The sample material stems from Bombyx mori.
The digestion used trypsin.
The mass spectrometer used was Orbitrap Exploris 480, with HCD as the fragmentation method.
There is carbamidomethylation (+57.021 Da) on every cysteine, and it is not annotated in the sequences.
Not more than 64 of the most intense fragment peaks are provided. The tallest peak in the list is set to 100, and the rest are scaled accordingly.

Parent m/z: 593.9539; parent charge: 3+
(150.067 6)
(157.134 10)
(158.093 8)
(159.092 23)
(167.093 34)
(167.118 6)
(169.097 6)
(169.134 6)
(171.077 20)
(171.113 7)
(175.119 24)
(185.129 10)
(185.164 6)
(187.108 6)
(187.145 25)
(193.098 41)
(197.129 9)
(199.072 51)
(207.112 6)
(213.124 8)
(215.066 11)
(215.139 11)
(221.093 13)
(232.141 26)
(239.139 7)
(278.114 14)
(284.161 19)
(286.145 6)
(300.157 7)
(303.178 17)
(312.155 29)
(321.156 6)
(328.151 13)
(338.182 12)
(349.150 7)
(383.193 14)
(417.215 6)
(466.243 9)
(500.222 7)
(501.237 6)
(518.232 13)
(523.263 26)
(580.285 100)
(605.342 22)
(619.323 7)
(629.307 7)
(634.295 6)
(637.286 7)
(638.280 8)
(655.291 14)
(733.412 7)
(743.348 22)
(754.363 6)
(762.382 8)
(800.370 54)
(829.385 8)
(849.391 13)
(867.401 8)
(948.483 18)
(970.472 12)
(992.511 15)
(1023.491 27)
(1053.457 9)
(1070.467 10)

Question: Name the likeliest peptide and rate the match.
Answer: AGLGYGAGYGLGYGGYAGR
Confidence: high
Not ruled out: none close

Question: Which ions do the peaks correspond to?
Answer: 580.29 = y6 | 800.37 = y8 | 232.14 = y2 | 523.26 = y5 | 175.12 = y1 | 743.35 = y7 | 303.18 = y3 | 278.11 = int. GYG | 849.39 = b10-H2O | 970.47 = y10 | 466.24 = y4 | 867.40 = b10 | 158.09 = y1-NH3 | 629.31 = b8-H2O | 349.15 = int. GYGA

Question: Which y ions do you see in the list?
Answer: y1, y2, y3, y4, y5, y6, y7, y8 and y10.

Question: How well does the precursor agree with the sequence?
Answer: Theoretical m/z 593.9532; mass error +1.3 ppm.

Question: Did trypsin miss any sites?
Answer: No site was missed.

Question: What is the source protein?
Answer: Chorion class B (BmCho-123, A0A0K2S3R4), residues 132 to 150; the same sequence is also encoded elsewhere (other genes: 1).